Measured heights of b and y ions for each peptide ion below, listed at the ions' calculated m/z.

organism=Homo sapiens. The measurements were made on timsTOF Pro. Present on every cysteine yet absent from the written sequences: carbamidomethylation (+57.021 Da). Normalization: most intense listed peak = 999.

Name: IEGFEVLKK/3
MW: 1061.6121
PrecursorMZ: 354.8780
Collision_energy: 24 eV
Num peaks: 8
243.134 939 b2
275.208 999 y2
388.292 749 y3
410.750 809 y7²⁺
487.360 844 y4
616.403 297 y5
763.471 464 y6
820.493 523 y7

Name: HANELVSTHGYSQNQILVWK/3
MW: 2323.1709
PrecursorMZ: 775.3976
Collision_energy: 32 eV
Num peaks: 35
209.103 540 b2
323.146 493 b3
333.192 223 y2
432.261 257 y3
452.189 196 b4
495.244 419 b9²⁺
523.754 925 b10²⁺
545.345 270 y4
565.273 500 b5
605.286 999 b11²⁺
648.802 446 b12²⁺
658.429 209 y5
664.341 959 b6
736.886 688 y12²⁺
751.373 338 b7
769.853 419 b14²⁺
786.487 169 y6
787.410 547 y13²⁺
830.926 297 y14²⁺
833.882 344 b15²⁺
852.421 547 b8
880.460 425 y15²⁺
890.424 601 b16²⁺
900.530 351 y7
937.002 500 y16²⁺
946.966 324 b17²⁺
996.500 385 b18²⁺
1001.523 419 y17²⁺
1028.589 412 y8
1046.501 283 b10
1058.545 391 y18²⁺
1094.063 277 y19²⁺
1115.621 317 y9
1278.684 223 y10
1335.706 169 y11

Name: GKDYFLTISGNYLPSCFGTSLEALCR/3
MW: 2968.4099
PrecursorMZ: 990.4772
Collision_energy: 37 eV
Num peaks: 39
335.150 210 y2
448.234 174 y3
464.214 198 b4
519.271 147 y4
541.779 222 b10²⁺
577.287 48 y10²⁺
598.801 345 b11²⁺
611.282 218 b5
648.313 309 y5
657.302 250 y11²⁺
680.333 400 b12²⁺
724.366 190 b6
736.875 262 b13²⁺
749.345 999 y13²⁺
761.397 222 y6
785.401 178 b14²⁺
805.887 230 y14²⁺
825.414 95 b7
848.429 281 y7
887.419 174 y15²⁺
908.932 190 b16²⁺
938.498 250 b8
949.477 79 y8
972.951 305 y17²⁺
982.467 194 b17²⁺
1006.499 95 y9
1016.467 155 y18²⁺
1025.530 214 b9
1061.501 190 b19²⁺
1073.009 214 y19²⁺
1105.017 159 b20²⁺
1123.533 159 y20²⁺
1153.567 262 y10
1180.075 468 y21²⁺
1196.595 174 b11
1261.599 159 b23²⁺
1359.658 59 b12
1472.742 83 b13
1497.682 242 y13

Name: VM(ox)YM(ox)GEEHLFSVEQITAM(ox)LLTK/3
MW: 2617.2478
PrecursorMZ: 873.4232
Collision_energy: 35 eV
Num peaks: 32
247.111 999 b2
248.160 831 y2
361.245 440 y3
410.174 623 b3
453.770 336 y8²⁺
474.329 408 y4
505.191 543 b8²⁺
557.210 711 b4
561.733 416 b9²⁺
621.364 248 y5
631.855 543 y11²⁺
635.268 543 b10²⁺
678.784 567 b11²⁺
692.401 583 y6
728.318 431 b12²⁺
748.905 376 y13²⁺
792.839 751 b13²⁺
793.449 431 y7
856.868 280 b14²⁺
872.316 416 b7
906.533 344 y8
913.410 216 b15²⁺
938.498 400 y16²⁺
1009.375 591 b8
1031.530 400 y18²⁺
1034.591 376 y9
1105.048 344 y19²⁺
1163.634 184 y10
1186.579 352 y20²⁺
1236.578 440 b21²⁺
1262.702 168 y11
1455.628 200 b12

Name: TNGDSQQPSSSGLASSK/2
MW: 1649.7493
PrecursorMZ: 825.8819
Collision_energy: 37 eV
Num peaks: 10
321.177 619 y3
388.146 366 b4
475.178 436 b5
603.237 788 b6
649.352 689 y7
731.295 999 b7
823.416 141 y9
915.380 760 b9
920.468 324 y10
1048.527 141 y11

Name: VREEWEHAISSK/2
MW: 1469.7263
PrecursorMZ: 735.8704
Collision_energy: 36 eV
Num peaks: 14
234.145 753 y2
321.177 999 y3
505.298 845 y5
514.262 938 b4
642.357 645 y6
700.341 369 b5
771.400 307 y7
829.384 768 b6
957.479 323 y8
966.443 369 b7
1037.480 384 b8
1150.564 446 b9
1237.596 860 b10
1324.628 169 b11

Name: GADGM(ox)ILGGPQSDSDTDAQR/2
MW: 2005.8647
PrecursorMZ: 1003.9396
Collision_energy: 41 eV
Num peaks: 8
489.242 773 y4
561.234 759 b6
590.289 546 y5
674.318 999 b7
705.316 519 y6
731.339 320 b8
1219.519 799 y11
1446.646 400 y14

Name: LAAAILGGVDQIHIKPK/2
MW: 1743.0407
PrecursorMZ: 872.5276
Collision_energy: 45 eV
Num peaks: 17
185.128 565 b2
244.166 478 y2
256.166 652 b3
327.203 999 b4
372.261 326 y3
440.287 594 b5
485.345 145 y4
553.371 203 b6
610.392 217 b7
622.404 644 y5
667.414 355 b8
735.488 355 y6
863.546 630 y7
1134.663 319 y10
1191.684 246 y11
1304.769 391 y12
1417.853 311 y13

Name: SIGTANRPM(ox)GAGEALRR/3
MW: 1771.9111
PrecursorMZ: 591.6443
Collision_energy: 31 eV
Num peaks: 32
201.123 107 b2
258.145 53 b3
258.174 122 y4²⁺
322.696 128 y5²⁺
331.220 69 y2
351.206 126 y6²⁺
359.193 69 b4
386.725 92 y7²⁺
415.236 159 y8²⁺
444.304 67 y3
488.753 100 y9²⁺
501.245 204 b10²⁺
515.341 112 y4
536.764 59 b11²⁺
537.280 115 y10²⁺
565.275 29 b12²⁺
615.330 90 y11²⁺
629.796 73 b13²⁺
644.384 113 y5
665.314 42 b14²⁺
672.352 97 y12²⁺
700.374 120 b7
701.405 140 y6
707.870 479 y13²⁺
758.394 305 y14²⁺
772.442 47 y7
786.905 999 y15²⁺
799.907 133 b16²⁺
829.464 105 y8
843.447 76 y16²⁺
1001.483 52 b10
1073.552 69 y10

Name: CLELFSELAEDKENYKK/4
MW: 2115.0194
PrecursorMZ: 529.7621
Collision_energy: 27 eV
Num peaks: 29
274.122 295 b2
275.208 104 y2
403.165 999 b3
405.229 157 y6²⁺
438.271 32 y3
462.743 330 y7²⁺
516.249 532 b4
527.264 228 y8²⁺
552.314 163 y4
562.783 928 y9²⁺
619.325 577 y10²⁺
663.317 266 b5
681.357 277 y5
683.846 168 y11²⁺
718.342 135 b12²⁺
727.362 159 y12²⁺
750.349 150 b6
800.896 228 y13²⁺
809.452 162 y6
857.438 83 y14²⁺
879.392 32 b7
921.417 54 b15²⁺
924.479 339 y7
992.476 63 b8
1053.521 127 y8
1063.513 43 b9
1124.558 93 y9
1237.642 55 y10
1307.582 12 b11

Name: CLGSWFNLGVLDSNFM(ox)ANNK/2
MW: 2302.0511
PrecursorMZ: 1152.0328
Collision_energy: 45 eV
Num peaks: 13
375.199 756 y3
446.236 918 y4
593.271 351 y5
604.255 500 b5
740.340 999 y6
751.323 135 b6
865.366 310 b7
941.415 364 y8
978.450 837 b8
1056.442 661 y9
1134.540 378 b10
1169.526 513 y10
1325.615 135 y12

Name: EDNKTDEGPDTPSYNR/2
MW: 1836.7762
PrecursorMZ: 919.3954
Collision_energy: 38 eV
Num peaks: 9
588.262 933 b5
636.310 999 y5
737.358 736 y6
832.332 373 b7
949.437 494 y8
1006.459 450 y9
1101.433 461 b10
1250.528 823 y11
1351.576 494 y12

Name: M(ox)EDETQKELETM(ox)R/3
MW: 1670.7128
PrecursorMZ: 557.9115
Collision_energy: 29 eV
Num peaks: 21
212.105 293 y3²⁺
277.085 260 b2
392.112 466 b3
423.202 473 y3
461.737 853 y7²⁺
504.203 480 b8²⁺
521.155 306 b4
525.766 713 y8²⁺
552.245 999 y4
576.290 440 y9²⁺
622.203 360 b5
640.811 646 y10²⁺
665.329 833 y5
698.325 493 y11²⁺
750.261 420 b6
762.846 573 y12²⁺
794.371 500 y6
878.356 313 b7
922.466 553 y7
1007.399 366 b8
1151.573 206 y9

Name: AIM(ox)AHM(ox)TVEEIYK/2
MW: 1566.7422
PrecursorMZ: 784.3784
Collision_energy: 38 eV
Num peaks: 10
310.176 807 y2
332.164 999 b3
540.260 624 b5
681.345 788 y5
687.295 528 b6
881.461 259 y7
887.411 202 b8
1016.454 480 b9
1028.497 230 y8
1145.497 423 b10